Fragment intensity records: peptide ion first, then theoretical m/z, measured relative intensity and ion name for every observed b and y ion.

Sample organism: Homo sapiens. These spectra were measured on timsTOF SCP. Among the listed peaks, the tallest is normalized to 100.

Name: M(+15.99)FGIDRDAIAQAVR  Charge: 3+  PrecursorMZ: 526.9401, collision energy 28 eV
329.206	100	y6++
345.224	36	y3+
461.708	64	b8++
473.283	89	y4+
500.288	79	y9++
544.320	61	y5+
557.802	55	y10++
614.344	64	y11++
642.855	98	y12++
657.404	67	y6+
716.389	85	y13++
728.441	45	y7+
851.372	7	b7+
922.409	65	b8+
1035.493	7	b9+

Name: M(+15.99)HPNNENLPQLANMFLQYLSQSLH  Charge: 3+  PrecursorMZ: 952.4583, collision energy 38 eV
484.251	40	y4+
488.248	67	y8++
571.283	62	y5+
618.325	83	y10++
684.367	42	y6+
745.346	55	b13++
776.385	100	y13++
810.867	79	b14++
832.927	14	y14++
847.431	22	y7+
853.326	15	b7+
940.943	40	b16++
966.410	44	b8+

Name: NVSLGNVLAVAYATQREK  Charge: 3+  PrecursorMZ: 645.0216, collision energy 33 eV
471.256	50	b5+
560.315	62	y4+
568.807	70	y10++
585.299	60	b6+
625.349	56	y11++
661.363	58	y5+
731.904	60	y13++
732.400	6	y6+
760.415	78	y14++
797.452	72	b8+
816.957	96	y15++
860.473	100	y16++
895.463	41	y7+
966.500	69	y8+
967.557	16	b10+
1065.569	57	y9+
1136.606	42	y10+
1249.690	41	y11+

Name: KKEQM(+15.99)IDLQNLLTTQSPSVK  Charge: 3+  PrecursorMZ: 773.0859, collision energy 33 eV
430.266	35	y4+
501.768	73	b8++
517.298	69	y5+
565.797	97	b9++
594.335	64	y11++
622.819	56	b10++
645.357	52	y6+
679.361	57	b11++
735.903	100	b12++
746.404	38	y7+
774.418	7	b6+
786.427	39	b13++
847.452	56	y8+
960.536	6	y9+

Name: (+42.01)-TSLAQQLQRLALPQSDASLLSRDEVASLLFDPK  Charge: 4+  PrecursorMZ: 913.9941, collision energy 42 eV
344.182	50	b3+
415.219	77	b4+
534.793	82	b9++
591.336	72	b10++
626.854	100	b11++
671.336	41	b6+
784.420	81	b7+
819.461	17	y7+
1032.036	89	y19++
1068.580	78	b9+
1144.592	92	y21++
1181.664	29	b10+
1236.653	88	y23++
1252.701	74	b11+

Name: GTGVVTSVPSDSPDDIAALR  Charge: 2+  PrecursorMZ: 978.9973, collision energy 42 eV
315.166	53	b4+
359.240	31	y3+
414.235	38	b5+
430.277	88	y4+
515.282	73	b6+
543.361	23	y5+
602.314	96	b7+
658.388	22	y6+
701.383	100	b8+
798.436	47	b9+
870.468	8	y8+
885.468	27	b10+
957.500	34	y9+
1000.495	4	b11+
1072.527	32	y10+
1087.527	33	b12+
1256.612	35	y12+
1355.680	13	y13+
1669.792	4	b18+

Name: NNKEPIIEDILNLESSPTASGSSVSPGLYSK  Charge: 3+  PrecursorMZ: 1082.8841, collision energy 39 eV
397.208	43	y3+
486.231	23	b4+
567.314	36	y5+
583.806	32	b10++
640.348	39	b11++
664.366	50	y6+
697.370	43	b12++
719.365	33	y15++
751.398	45	y7+
753.912	50	b13++
806.397	36	y17++
818.433	37	b14++
850.467	25	y8+
905.465	47	b16++
937.499	21	y9+
938.494	21	b8+
953.991	40	b17++
984.481	50	y20++
1040.034	38	b19++
1041.023	39	y21++
1083.550	100	b20++
1166.605	15	b10+
1168.584	19	y12+

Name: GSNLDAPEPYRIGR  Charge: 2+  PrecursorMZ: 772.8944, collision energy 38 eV
345.224	85	y3+
372.188	95	b4+
487.215	100	b5+
558.252	91	b6+
761.442	94	y6+
1044.463	9	b10+
1173.601	43	y10+
1200.564	43	b11+

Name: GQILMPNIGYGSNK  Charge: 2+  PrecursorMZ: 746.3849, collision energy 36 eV
299.171	87	b3+
348.188	38	y3+
405.209	49	y4+
412.255	61	b4+
543.296	50	b5+
568.273	34	y5+
625.294	38	y6+
738.378	57	y7+
852.421	20	y8+
867.476	36	b8+
949.474	100	y9+
1080.514	65	y10+
1193.598	50	y11+
1231.614	5	b12+
1306.682	28	y12+

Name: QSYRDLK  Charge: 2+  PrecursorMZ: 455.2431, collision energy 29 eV
260.197	56	y2+
375.224	30	y3+
379.161	25	b3+
531.325	38	y4+
535.262	14	b4+
650.289	100	b5+
694.388	39	y5+
763.373	30	b6+
781.420	68	y6+

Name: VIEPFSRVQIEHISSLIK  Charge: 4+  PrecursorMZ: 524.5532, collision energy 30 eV
373.281	85	y3+
399.248	93	y7++
547.345	49	y5+
584.340	6	y10++
585.338	69	b10++
660.429	100	y6+
673.356	59	b6+
711.925	41	y12++
755.441	20	y13++
797.488	44	y7+
828.975	47	y14++
877.502	62	y15++
926.531	30	y8+

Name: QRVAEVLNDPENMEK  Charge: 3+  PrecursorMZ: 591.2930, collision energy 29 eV
285.167	48	b2+
342.195	50	b6++
374.171	58	y6++
398.737	24	b7++
407.196	52	y3+
431.684	39	y7++
455.272	20	b4+
488.706	44	y8++
513.272	57	b9++
521.239	65	y4+
545.248	45	y9++
584.315	42	b5+
650.281	21	y5+
683.383	100	b6+
744.356	12	y13++
747.334	45	y6+
796.468	39	b7+
862.361	60	y7+
910.510	38	b8+
976.404	61	y8+
1025.537	36	b9+
1089.488	4	y9+

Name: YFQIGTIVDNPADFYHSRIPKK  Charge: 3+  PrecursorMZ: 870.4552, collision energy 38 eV
311.139	46	b2+
372.261	15	y3+
439.198	100	b3+
514.804	32	y8++
552.282	60	b4+
609.303	19	b5+
710.351	12	b6+
728.478	35	y6+
786.918	43	y13++
844.431	28	y14++
893.965	48	y15++
950.507	43	y16++
1001.031	30	y17++
1029.542	42	y18++
1086.084	29	y19++
1150.113	36	y20++